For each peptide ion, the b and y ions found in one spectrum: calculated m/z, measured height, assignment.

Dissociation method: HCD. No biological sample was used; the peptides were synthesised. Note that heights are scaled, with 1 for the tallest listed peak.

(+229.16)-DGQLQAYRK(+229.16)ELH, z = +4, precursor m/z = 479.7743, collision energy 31
[
156.077 | 0.433 "y1"
269.161 | 0.100 "y2"
345.197 | 0.050 "b1"
382.559 | 0.017 "y7+++"
402.219 | 0.133 "b2"
425.245 | 0.067 "y8+++"
456.285 | 0.033 "y5++"
462.940 | 0.100 "y9+++"
506.965 | 0.017 "b9+++"
530.277 | 0.933 "b3"
537.817 | 0.217 "y6++"
549.979 | 0.783 "b10+++"
573.335 | 1.000 "y7++"
581.314 | 0.033 "b8++"
587.674 | 0.817 "b11+++"
637.364 | 0.883 "y8++"
643.361 | 0.200 "b4"
693.906 | 0.217 "y9++"
]

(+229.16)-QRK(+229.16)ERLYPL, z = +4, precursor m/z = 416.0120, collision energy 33
[
229.155 | 0.912 "y2"
257.669 | 0.059 "b2++"
334.215 | 0.147 "b4+++"
358.229 | 0.029 "b1"
383.239 | 1.000 "y7+++"
386.249 | 0.382 "b5+++"
392.218 | 0.059 "y3"
423.943 | 0.235 "b6+++"
478.298 | 0.382 "b7+++"
500.819 | 0.059 "b4++"
510.649 | 0.059 "b8+++"
574.355 | 0.059 "y7++"
661.403 | 0.029 "y5"
]

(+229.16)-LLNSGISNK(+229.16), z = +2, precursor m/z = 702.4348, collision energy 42
[
343.254 | 1.000 "b1"
376.276 | 0.440 "y1"
456.338 | 0.410 "b2"
490.319 | 0.240 "y2"
570.381 | 0.270 "b3"
577.351 | 0.520 "y3"
657.413 | 0.160 "b4"
690.435 | 0.110 "y4"
714.435 | 0.360 "b5"
747.456 | 0.210 "y5"
827.519 | 0.190 "b6"
834.488 | 0.240 "y6"
914.551 | 0.060 "b7"
948.531 | 0.220 "y7"
1028.594 | 0.070 "b8"
1061.615 | 0.180 "y8"
]

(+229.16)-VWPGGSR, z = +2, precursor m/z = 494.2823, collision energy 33
[
175.119 | 0.500 "y1"
262.151 | 0.020 "y2"
319.172 | 0.030 "y3"
329.239 | 1.000 "b1"
376.194 | 0.050 "y4"
473.247 | 0.670 "y5"
515.318 | 0.810 "b2"
612.371 | 0.010 "b3"
659.326 | 0.590 "y6"
669.392 | 0.160 "b4"
726.414 | 0.190 "b5"
813.446 | 0.160 "b6"
]

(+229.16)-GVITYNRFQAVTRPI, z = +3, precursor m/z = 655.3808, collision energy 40
[
229.155 | 1.000 "y2"
287.192 | 0.230 "b1"
385.256 | 0.100 "y3"
386.260 | 0.550 "b2"
486.303 | 0.170 "y4"
499.344 | 0.500 "b3"
517.303 | 0.180 "b7++"
544.322 | 0.060 "y9++"
585.372 | 0.200 "y5"
590.837 | 0.050 "b8++"
600.392 | 0.580 "b4"
654.867 | 0.290 "b9++"
656.409 | 0.360 "y6"
682.875 | 0.040 "y11++"
690.385 | 0.360 "b10++"
733.399 | 0.100 "y12++"
739.919 | 0.190 "b11++"
763.455 | 0.170 "b5"
784.468 | 0.220 "y7"
789.941 | 0.200 "y13++"
790.443 | 0.290 "b12++"
839.475 | 0.070 "y14++"
868.494 | 0.100 "b13++"
877.498 | 0.110 "b6"
931.536 | 0.260 "y8"
]

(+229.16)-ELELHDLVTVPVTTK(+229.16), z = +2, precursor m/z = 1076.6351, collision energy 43
[
359.213 | 0.480 "b1"
376.276 | 0.260 "y1"
472.297 | 0.300 "b2"
477.323 | 0.180 "y2"
540.300 | 0.040 "b7++"
578.371 | 0.270 "y3"
601.339 | 1.000 "b3"
677.440 | 0.030 "y4"
714.424 | 0.410 "b4"
774.492 | 0.480 "y5"
851.482 | 0.120 "b5"
873.561 | 0.040 "y6"
966.509 | 0.530 "b6"
974.608 | 0.030 "y7"
1079.593 | 0.110 "b7"
1178.662 | 0.050 "b8"
]

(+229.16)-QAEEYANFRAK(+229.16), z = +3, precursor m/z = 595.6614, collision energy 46
[
120.081 | 0.330 "immonium F"
302.211 | 0.030 "y3++"
358.229 | 0.560 "b1"
375.745 | 0.040 "y4++"
376.276 | 0.410 "y1"
429.266 | 0.410 "b2"
447.313 | 0.660 "y2"
468.285 | 0.020 "y6++"
549.817 | 0.110 "y7++"
558.308 | 0.690 "b3"
614.338 | 0.050 "y8++"
669.836 | 0.020 "b9++"
678.859 | 0.050 "y9++"
687.351 | 1.000 "b4"
714.378 | 0.120 "y10++"
750.482 | 0.030 "y4"
850.414 | 0.320 "b5"
864.525 | 0.020 "y5"
921.452 | 0.170 "b6"
935.562 | 0.080 "y6"
1035.495 | 0.100 "b7"
1098.626 | 0.100 "y7"
1182.563 | 0.050 "b8"
1227.668 | 0.070 "y8"
1356.711 | 0.060 "y9"
1427.748 | 0.080 "y10"
]

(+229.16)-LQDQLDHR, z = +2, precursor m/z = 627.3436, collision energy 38
[
175.119 | 0.230 "y1"
312.178 | 1.000 "y2"
343.254 | 0.090 "b1"
427.205 | 0.010 "y3"
471.313 | 0.050 "b2"
540.289 | 0.030 "y4"
586.340 | 0.220 "b3"
668.347 | 0.060 "y5"
714.398 | 0.070 "b4"
827.482 | 0.050 "b5"
911.433 | 0.020 "y7"
942.509 | 0.400 "b6"
]